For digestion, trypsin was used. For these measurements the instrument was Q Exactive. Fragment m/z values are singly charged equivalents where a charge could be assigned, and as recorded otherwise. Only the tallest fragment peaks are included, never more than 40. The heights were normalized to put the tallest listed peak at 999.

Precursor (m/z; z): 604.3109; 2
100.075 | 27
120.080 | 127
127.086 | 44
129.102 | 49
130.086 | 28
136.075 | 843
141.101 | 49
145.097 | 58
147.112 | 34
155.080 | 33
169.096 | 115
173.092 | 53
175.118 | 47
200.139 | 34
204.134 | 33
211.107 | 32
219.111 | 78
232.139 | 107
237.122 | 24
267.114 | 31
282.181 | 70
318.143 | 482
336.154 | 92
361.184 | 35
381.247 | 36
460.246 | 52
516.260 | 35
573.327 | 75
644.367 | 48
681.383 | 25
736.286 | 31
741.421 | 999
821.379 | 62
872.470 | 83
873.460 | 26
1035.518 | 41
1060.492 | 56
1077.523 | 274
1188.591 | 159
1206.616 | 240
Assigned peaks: y7 741.42, imm(Y) 136.08, b3-H2O 318.14, int(PA) 169.10, y2 232.14, b3 336.15, y8 872.47, y5 573.33, int(PAL) 282.18, a2 145.10, b2 173.09, y4 460.25, int(PA-CO) 141.10, y6 644.37, y1 175.12, y9 1035.52, int(PALV) 381.25, y3 361.18, b2-H2O 155.08
Likeliest peptide: ATYMPALVEGR (confidence 99%)
Elemental formula: C53H86N14O16S | Share of listed intensity explained: 70%